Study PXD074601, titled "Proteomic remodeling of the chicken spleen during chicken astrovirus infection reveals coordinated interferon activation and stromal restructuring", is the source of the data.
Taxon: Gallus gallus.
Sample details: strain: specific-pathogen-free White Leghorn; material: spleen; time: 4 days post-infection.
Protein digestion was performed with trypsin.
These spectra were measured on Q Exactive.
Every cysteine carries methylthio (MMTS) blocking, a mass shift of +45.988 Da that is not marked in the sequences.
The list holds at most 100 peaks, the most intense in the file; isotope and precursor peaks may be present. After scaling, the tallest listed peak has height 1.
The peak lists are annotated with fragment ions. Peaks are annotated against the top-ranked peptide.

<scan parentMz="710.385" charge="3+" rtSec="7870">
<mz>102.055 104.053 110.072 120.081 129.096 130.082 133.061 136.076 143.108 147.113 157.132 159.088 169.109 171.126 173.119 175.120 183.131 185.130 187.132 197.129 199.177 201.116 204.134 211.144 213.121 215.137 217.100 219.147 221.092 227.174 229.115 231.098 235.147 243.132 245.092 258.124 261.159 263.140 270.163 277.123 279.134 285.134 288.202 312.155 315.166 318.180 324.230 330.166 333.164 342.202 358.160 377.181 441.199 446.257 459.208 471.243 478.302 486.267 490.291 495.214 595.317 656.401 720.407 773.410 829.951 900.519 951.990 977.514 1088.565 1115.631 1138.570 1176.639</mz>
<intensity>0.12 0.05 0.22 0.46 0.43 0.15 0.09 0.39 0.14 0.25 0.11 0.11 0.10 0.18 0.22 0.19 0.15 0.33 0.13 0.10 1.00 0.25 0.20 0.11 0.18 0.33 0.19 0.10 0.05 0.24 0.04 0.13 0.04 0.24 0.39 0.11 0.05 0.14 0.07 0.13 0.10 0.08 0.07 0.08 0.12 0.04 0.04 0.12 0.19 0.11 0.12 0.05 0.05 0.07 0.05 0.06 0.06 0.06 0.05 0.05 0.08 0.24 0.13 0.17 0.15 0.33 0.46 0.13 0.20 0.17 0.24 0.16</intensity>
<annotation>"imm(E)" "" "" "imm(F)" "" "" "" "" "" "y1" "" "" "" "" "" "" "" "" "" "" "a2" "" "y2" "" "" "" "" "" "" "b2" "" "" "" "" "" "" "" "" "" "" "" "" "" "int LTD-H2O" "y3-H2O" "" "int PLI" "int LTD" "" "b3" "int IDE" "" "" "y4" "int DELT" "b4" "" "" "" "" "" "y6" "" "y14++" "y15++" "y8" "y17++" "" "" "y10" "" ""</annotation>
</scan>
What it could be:
1. LIDELTDDVSKPFPLIEGK (high, 99%)
Protein: Myoferlin (MYOF, A0A8V0ZD63); Residues: 712-730; Species: Gallus gallus; Measured neutral mass: 2128.133 Da; Order not shown by the fragments: T6-V9, S10-K11, P12-F13, P14-L15, I16-E17